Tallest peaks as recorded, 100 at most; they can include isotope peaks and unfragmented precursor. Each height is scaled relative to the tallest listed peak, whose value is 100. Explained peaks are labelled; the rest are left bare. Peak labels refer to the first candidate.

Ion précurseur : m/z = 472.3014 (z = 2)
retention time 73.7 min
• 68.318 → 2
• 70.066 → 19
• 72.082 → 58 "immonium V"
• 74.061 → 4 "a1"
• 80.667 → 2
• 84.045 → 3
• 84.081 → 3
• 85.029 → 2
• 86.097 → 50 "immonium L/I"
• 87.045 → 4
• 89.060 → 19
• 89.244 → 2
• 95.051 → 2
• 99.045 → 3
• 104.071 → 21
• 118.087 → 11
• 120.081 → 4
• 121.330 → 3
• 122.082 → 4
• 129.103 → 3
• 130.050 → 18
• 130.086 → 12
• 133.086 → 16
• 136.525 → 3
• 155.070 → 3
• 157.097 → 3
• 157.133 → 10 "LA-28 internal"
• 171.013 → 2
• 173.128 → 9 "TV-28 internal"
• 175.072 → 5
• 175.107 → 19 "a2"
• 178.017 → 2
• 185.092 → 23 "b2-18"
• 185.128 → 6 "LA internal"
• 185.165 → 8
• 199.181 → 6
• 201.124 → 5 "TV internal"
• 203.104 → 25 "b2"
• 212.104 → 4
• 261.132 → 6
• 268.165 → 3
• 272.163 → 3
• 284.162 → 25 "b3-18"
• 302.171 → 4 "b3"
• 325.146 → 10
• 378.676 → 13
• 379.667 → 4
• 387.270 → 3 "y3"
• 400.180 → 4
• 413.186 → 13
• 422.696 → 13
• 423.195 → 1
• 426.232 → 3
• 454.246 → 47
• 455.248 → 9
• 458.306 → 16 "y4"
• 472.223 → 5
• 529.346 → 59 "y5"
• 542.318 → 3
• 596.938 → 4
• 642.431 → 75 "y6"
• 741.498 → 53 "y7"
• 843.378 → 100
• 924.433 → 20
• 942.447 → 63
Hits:
1) TTVLAAVLR: 99%
Modifications: none | Formula: C42H78N12O12 | Error: +2.2 ppm | Intensity explained: 46% | Bond coverage: 5 of 8 | Order not fixed by the main ion series: V7-R9

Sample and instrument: The sample derives from Homo sapiens. These are peptides measured without any protease digest. Run on orbitrap.